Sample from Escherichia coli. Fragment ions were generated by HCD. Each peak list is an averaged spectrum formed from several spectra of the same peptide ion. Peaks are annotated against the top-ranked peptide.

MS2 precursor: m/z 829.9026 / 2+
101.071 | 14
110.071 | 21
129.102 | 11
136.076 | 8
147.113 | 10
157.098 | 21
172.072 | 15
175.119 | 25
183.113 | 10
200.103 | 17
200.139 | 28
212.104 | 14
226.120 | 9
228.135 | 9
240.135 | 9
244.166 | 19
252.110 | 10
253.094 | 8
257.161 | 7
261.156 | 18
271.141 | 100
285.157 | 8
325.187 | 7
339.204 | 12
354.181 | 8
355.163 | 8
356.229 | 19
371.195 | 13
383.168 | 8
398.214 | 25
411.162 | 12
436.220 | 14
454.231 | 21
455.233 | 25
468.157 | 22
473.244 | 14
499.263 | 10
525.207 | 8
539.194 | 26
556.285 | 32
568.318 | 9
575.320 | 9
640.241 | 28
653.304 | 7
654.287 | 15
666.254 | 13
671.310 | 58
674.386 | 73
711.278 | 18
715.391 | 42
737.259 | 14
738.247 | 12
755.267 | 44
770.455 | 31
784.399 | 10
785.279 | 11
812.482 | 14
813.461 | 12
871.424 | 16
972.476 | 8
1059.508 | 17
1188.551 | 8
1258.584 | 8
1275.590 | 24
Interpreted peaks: imm. H 110.07, a2 129.10, y1 147.11, b2 157.10, y2 261.16, b3 271.14, internal GNI 285.16, y3 398.21, internal N(deam)GTH 411.16, y8^2+ 436.22, b5-NH3 454.23, y4 499.26, y5 556.29, y6-H2O 653.30, y6-NH3 654.29, y6 671.31, y7 784.40, y8 871.42, y9 972.48, y10 1059.51, y11 1188.55, y12 1275.59
Matches:
1. VGNISESTSIN(deam)GTHNK [99%]
Modifications: deamidation on N11 | Theoretical neutral mass: 1657.7907 Da | Explained intensity: 40%